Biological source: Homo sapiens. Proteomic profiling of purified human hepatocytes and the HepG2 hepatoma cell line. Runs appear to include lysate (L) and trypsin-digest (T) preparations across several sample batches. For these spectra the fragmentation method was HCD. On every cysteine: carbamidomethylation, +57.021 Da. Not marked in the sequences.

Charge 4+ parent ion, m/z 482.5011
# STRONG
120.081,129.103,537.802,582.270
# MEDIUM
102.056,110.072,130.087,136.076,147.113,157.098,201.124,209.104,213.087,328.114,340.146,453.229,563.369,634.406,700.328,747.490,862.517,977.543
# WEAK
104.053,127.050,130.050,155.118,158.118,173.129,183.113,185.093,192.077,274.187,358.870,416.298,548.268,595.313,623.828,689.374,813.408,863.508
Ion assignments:
102.056  Imm-E
104.053  Imm-M
110.072  Imm-H
120.081  Imm-F
129.103  y1-H2O
130.087  y1-NH3
147.113  y1
157.098  internal VG
185.093  internal DP-CO
209.104  b2
213.087  internal DP
328.114  internal DPD
340.146  b3
358.870  y9³⁺
416.298  y3
453.229  b4
537.802  y9²⁺
563.369  y4
582.270  b5
595.313  y10²⁺
623.828  y11²⁺
634.406  y5
747.490  y6
862.517  y7
977.543  y8
Top candidate: AHMLEVGDPDDLAFLRK - 0.99
Elemental formula: C85H135N23O26S
Calculated mass: 1925.9669 Da
Mass error: +4.3 ppm
Cleavages seen: 14 of 16
Source protein: Mannosyl-oligosaccharide glucosidase (MOGS, Q13724)
Residues: 520-536
Residues whose order the peaks leave open: A1-H2, L15-R16